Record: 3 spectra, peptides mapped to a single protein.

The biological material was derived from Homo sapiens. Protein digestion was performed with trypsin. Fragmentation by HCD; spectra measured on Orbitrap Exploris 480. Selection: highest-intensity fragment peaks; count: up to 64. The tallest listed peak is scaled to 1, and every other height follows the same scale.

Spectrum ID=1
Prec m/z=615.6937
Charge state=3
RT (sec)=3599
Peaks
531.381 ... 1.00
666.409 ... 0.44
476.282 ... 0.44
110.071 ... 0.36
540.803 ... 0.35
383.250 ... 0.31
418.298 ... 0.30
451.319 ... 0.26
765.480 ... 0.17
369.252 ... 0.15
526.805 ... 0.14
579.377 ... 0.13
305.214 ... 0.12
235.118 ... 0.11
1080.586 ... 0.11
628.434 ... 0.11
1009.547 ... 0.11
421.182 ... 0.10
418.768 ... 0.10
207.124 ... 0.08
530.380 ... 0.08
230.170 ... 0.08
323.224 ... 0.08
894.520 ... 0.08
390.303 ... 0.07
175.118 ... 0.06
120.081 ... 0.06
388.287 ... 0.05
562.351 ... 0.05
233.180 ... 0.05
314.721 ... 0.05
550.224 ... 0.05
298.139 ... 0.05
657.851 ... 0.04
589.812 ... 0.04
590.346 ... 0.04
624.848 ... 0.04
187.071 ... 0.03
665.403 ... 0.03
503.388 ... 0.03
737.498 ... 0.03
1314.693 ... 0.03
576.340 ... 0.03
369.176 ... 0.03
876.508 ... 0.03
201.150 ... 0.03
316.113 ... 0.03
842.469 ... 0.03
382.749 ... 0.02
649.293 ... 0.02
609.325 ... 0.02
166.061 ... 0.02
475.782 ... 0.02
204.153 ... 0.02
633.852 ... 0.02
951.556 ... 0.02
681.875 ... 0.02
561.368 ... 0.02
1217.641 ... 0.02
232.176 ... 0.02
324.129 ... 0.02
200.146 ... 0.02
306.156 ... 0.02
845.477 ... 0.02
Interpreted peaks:
b2	531.381
y3	666.409
b6²⁺	476.282
H immonium	110.071
b7²⁺	540.803
b4²⁺	383.250
b1	418.298
y1	451.319
y2	579.377
cleaved tag	305.214
internal PH	235.118
b3	628.434
y6	1009.547
internal PHAN[+0.9840]	421.182
b5²⁺	418.768
internal PH-CO	207.124
y5	894.520
a1	390.303
y2-NH3	562.351
internal PHAN[+0.9840]E	550.224
y9²⁺	657.851
b9-H2O²⁺	624.848
internal AN[+0.9840]	187.071
a2	503.388
y9	1314.693
y5-H2O	876.508
internal AN[+0.9840]E	316.113
internal PHAN[+0.9840]EV	649.293
y8²⁺	609.325
b9²⁺	633.852
b6	951.556
y2-H2O	561.368
y8	1217.641
internal HAN[+0.9840]	324.129
internal PHA	306.156
Proposed peptide: [+304.2071]-LLPHAN[+0.9840]EVSQK[+304.2071]
Probability correct: 0.99

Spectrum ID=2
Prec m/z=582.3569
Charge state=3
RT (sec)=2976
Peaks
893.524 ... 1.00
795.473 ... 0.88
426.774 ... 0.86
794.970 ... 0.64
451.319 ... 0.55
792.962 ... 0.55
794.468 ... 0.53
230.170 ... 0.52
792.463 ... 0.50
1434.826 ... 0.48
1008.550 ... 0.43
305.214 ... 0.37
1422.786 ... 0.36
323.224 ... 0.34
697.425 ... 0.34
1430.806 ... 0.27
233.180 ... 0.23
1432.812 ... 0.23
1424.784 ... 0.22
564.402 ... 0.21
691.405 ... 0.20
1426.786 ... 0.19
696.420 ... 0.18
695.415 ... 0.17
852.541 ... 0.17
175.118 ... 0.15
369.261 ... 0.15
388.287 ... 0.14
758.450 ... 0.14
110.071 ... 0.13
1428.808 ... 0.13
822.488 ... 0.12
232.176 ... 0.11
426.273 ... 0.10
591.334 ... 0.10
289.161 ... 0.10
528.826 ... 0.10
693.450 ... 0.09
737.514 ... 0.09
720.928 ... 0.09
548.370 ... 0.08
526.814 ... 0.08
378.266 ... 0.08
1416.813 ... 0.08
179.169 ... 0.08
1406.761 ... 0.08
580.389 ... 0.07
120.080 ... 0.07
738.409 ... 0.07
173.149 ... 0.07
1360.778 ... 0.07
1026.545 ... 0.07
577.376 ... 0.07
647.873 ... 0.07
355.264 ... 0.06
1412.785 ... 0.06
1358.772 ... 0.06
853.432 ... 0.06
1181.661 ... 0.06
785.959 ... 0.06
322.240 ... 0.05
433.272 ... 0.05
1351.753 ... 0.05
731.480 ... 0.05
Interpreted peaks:
y5	893.524
b2²⁺	426.774
y1	451.319
y6	1008.550
cleaved tag	305.214
y2	564.402
b2	852.541
b1²⁺	369.261
y4	822.488
b5²⁺	591.334
y3	693.450
b1	737.514
b4²⁺	526.814
b6²⁺	647.873
b5	1181.661
Proposed peptide: [+304.2071]-K[+304.2071]N[+0.9840]AEELK[+304.2071]
Probability correct: 0.99

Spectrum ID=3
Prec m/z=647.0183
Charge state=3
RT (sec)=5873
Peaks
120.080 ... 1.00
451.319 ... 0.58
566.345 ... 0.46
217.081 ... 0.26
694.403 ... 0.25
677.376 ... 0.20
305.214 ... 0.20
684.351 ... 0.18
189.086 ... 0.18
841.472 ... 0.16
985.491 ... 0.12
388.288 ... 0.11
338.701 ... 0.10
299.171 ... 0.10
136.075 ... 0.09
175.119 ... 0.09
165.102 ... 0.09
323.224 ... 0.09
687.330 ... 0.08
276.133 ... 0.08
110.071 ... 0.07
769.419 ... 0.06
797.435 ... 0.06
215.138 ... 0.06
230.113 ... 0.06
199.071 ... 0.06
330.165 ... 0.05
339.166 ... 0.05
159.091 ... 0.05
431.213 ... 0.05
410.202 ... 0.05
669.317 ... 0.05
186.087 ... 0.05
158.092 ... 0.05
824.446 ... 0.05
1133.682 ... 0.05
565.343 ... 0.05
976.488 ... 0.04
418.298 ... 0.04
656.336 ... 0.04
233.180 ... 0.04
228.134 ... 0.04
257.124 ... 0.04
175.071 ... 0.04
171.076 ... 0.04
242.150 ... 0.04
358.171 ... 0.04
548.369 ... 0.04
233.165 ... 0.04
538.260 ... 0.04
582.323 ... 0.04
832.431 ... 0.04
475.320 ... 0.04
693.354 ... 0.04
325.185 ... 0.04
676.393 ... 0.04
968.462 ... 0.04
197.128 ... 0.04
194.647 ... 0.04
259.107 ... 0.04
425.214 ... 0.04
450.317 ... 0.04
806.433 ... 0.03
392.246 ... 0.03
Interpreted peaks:
F immonium	120.080
y1	451.319
y2	566.345
b2	217.081
y3	694.403
y3-NH3	677.376
cleaved tag	305.214
a2	189.086
y4	841.472
b9	985.491
y3-H2O²⁺	338.701
internal LNA	299.171
b6	687.330
internal FQ	276.133
internal LT	215.138
internal TQ	230.113
b2-H2O	199.071
b3	330.165
b4	431.213
b6-H2O	669.317
internal NA	186.087
internal NA-CO	158.092
y4-NH3	824.446
internal LN	228.134
internal QQ	257.124
internal QL	242.150
internal TQQ	358.171
y3-H2O	676.393
b9-NH3	968.462
internal LT-H2O	197.128
Proposed peptide: SELTQQLNALFQDK[+304.2071]
Probability correct: 0.99

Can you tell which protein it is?
Apolipoprotein A-IV (APOA4, P06727).

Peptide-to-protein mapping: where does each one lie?
SELTQQLNALFQDK (52-65), LLPHANEVSQK (113-123), KNAEELK (247-253).

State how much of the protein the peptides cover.
The peptides include 32 of the 396 residues of the protein (8%).